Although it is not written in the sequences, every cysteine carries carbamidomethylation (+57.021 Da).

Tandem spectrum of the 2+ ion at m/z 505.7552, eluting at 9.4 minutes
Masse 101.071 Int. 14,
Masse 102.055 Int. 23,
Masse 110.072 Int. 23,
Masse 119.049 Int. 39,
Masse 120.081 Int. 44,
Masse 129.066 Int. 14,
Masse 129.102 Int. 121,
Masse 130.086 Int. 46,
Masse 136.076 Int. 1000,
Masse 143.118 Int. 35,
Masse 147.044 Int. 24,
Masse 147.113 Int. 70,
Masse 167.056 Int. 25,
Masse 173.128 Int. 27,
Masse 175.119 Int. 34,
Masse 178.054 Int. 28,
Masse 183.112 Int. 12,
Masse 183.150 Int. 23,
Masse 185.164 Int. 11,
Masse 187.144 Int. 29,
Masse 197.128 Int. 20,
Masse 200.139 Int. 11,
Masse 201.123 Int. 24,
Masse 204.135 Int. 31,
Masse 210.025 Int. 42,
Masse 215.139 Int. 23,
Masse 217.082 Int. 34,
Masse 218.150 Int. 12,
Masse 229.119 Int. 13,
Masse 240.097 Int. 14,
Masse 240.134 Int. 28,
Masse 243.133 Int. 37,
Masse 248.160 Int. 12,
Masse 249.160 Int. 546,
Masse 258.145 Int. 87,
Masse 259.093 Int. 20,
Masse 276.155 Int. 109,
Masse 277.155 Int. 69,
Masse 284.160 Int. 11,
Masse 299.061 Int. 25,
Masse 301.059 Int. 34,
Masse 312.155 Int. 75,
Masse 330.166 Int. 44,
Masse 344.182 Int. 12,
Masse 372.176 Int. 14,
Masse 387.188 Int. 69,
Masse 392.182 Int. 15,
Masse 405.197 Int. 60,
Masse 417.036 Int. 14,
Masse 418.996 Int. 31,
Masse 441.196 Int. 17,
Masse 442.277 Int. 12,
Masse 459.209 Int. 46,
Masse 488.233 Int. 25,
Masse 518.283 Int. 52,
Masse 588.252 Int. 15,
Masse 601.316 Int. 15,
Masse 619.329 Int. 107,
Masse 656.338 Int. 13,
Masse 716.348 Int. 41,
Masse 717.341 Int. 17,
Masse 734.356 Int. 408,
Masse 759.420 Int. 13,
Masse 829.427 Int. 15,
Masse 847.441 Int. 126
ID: YLDTLEEK
Confidence: 99%
Mods: none
Molecular formula: C45H71N9O17
Theoretical neutral mass: 1009.4968 Da
Precursor mass error: -0.9 ppm
Share of listed intensity explained: 83%
Bond coverage: 7 of 7
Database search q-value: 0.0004
Species: Dictyostelium discoideum
Ions assigned: imm. E at 102.055, y1-H2O at 129.102, y1-NH3 at 130.086, imm. Y at 136.076, y1 at 147.113, int. TL-CO at 187.144, int. TL-H2O at 197.128, int. LD-CO at 201.123, int. TL at 215.139, int. DT at 217.082, int. LD at 229.119, int. LE at 243.133, a2 at 249.160, y2-H2O at 258.145, int. EE at 259.093, y2 at 276.155, b2 at 277.155, int. LDT-H2O at 312.155, int. LDT at 330.166, int. TLE at 344.182, int. LEE at 372.176, y3-H2O at 387.188, b3 at 392.182, y3 at 405.197, int. DTLE at 459.209, y4 at 518.283, y5-H2O at 601.316, y5 at 619.329, y6-H2O at 716.348, b6-H2O at 717.341, y6 at 734.356, y7-H2O at 829.427, y7 at 847.441

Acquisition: Species listed for the study: Dictyostelium discoideum and Salmonella enterica subsp. enterica serovar Typhimurium str. 14028S. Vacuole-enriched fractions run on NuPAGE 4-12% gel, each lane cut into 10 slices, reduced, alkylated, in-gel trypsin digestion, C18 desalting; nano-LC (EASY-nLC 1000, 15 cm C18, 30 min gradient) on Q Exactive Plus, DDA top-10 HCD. Peptides were generated by digestion with trypsin. Fragment ions were generated by HCD.